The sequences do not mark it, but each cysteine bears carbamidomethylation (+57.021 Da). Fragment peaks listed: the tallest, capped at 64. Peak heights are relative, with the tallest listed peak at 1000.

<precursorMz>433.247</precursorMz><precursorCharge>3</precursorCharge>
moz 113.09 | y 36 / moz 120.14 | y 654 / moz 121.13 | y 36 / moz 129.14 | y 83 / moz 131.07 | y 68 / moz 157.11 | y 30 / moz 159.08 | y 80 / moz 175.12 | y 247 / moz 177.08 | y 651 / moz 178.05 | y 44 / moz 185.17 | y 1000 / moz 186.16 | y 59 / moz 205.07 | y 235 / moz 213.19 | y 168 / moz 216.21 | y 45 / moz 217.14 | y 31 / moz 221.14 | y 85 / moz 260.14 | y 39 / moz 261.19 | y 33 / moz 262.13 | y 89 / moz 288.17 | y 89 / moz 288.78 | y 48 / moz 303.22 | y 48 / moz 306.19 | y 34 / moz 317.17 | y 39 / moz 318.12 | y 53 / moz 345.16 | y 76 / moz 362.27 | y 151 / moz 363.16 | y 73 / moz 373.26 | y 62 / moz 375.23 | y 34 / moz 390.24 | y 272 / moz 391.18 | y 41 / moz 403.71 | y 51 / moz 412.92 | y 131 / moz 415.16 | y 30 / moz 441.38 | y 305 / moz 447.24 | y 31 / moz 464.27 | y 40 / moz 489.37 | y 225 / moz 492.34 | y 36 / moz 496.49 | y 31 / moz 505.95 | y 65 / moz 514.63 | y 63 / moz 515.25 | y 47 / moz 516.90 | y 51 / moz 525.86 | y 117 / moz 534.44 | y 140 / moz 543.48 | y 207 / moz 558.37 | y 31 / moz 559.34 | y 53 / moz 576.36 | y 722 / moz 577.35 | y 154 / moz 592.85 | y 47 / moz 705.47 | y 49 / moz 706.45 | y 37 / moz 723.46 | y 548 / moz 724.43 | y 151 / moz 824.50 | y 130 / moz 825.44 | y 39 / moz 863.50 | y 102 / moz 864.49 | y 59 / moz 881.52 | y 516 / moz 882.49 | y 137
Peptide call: LVGFGTFSVSKR (confidence 99%)
Mods: none | Molecular formula: C60H96N16O16 | Bonds covered: 10 of 11
Interpreted peaks: [(120.14, "Imm-F"), (157.11, "y(1)-H2O"), (175.12, "y(1)"), (185.17, "a(2)"), (213.19, "b(2)"), (288.17, "b(6)++"), (303.22, "y(2)"), (373.26, "y(3)-NH3"), (390.24, "y(3)"), (391.18, "y(3) isotope"), (412.92, "y(7)++"), (441.38, "y(8)++"), (489.37, "y(4)"), (534.44, "y(10)-H2O++"), (543.48, "y(10)++"), (558.37, "y(5)-H2O"), (559.34, "y(5)-NH3"), (576.36, "y(5)"), (577.35, "y(5) isotope"), (592.85, "y(11)++"), (705.47, "y(6)-H2O"), (723.46, "y(6)"), (724.43, "y(6) isotope"), (824.50, "y(7)"), (825.44, "y(7) isotope"), (863.50, "y(8)-H2O"), (881.52, "y(8)"), (882.49, "y(8) isotope")]

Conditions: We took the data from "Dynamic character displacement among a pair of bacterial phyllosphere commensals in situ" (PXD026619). The study's record names Rhizobium sp. Leaf68 and Sphingomonas sp. Leaf257. The proteins had been digested by trypsin. These are HCD spectra acquired on Orbitrap Fusion. The fragment scans are low resolution (about ±0.5 m/z).